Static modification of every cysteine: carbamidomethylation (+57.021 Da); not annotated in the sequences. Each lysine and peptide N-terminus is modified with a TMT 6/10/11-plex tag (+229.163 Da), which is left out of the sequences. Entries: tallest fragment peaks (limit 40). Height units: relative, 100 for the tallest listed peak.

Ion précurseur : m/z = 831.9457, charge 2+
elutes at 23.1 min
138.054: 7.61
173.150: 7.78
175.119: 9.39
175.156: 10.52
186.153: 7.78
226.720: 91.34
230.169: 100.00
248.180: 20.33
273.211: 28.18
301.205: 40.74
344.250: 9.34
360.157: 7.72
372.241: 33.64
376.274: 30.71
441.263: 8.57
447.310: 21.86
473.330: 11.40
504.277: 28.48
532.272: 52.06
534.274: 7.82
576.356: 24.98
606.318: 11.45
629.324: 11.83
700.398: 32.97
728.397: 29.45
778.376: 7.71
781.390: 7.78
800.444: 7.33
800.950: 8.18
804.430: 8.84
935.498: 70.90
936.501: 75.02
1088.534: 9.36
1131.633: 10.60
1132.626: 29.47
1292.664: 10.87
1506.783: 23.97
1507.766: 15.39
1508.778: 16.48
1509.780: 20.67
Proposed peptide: AACPVPFDEAK, 0.99
Molecular formula: C69[13C]8H121N15[15N]2O21S | Calculated monoisotopic mass: 1661.8853 Da | Mass error: -5.1 ppm | Share of listed intensity explained: 62% | Cleavages seen: 8 of 10 | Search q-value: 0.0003 | Order not shown by the fragments: P6-D8
Assignments:
230.169	tag ion
273.211	a_1
301.205	b_1
344.250	a_2
360.157	internal-PFD
372.241	b_2
376.274	y_1
447.310	y_2
504.277	a_3
532.272	b_3
576.356	y_3
629.324	b_4
700.398	a_5
728.397	b_5
935.498	y_6
936.501	y_6 M+1

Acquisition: Organism(s): Arabidopsis thaliana. Whole 9-day-old seedlings treated 12 h with 5 µg/mL tunicamycin or untreated; urea lysis, TCA precipitation, trypsin digestion, TMT labelling, high-pH reverse-phase fractionation, nanoLC-MS/MS on Q Exactive Plus. Proteins were digested with trypsin. The spectra were recorded with HCD fragmentation.